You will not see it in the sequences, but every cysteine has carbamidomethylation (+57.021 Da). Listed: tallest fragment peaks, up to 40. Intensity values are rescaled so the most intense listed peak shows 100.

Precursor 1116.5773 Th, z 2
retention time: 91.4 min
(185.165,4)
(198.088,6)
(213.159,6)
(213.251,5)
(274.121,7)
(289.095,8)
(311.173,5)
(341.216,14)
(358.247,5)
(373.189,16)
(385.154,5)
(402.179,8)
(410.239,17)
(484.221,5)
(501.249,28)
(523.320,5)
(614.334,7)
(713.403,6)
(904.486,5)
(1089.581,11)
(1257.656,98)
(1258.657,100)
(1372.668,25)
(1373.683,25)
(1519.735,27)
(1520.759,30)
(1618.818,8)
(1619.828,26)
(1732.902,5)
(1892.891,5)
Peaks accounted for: {"y10": 904.486, "y14": 1257.656, "y17": 1618.818, "b2": 213.159, "b3": 341.216, "b4": 501.249, "b5": 614.334, "b6": 713.403, "b4-NH3": 484.221, "a2": 185.165, "internal CI": 274.121, "internal QC": 289.095, "internal CIV": 373.189, "internal IQC": 402.179, "y14 iso1": 1258.657}
Peptide candidates:
1. VIQCIVFDPAGQTTGSLAGAAR | 90%
Monoisotopic mass: 2231.1369 Da
Mass error: +1.4 ppm
Backbone bonds with an ion: 7 of 21
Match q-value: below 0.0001
Protein match: Septum formation-related domain-containing protein (F6W70_09430, A0AAD3X7P6)
Location: 150-171
Residues whose order the peaks leave open: V1-I2, F7-D8, P9-Q12, T13-R22

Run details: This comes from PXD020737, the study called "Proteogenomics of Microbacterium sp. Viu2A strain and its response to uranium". Sample from Microbacterium sp. Shotgun proteomics of the bacterium Microbacterium sp. Viu2A exposed to 10 µM uranyl nitrate versus an unexposed control. Cells were sampled 30 min, 4 h and 24 h after exposure, and proteins were identified against a database derived from the strain's complete genome. Experimental condition: strain: Viu2A. Digestion enzyme: trypsin. Instrument used: Q Exactive HF.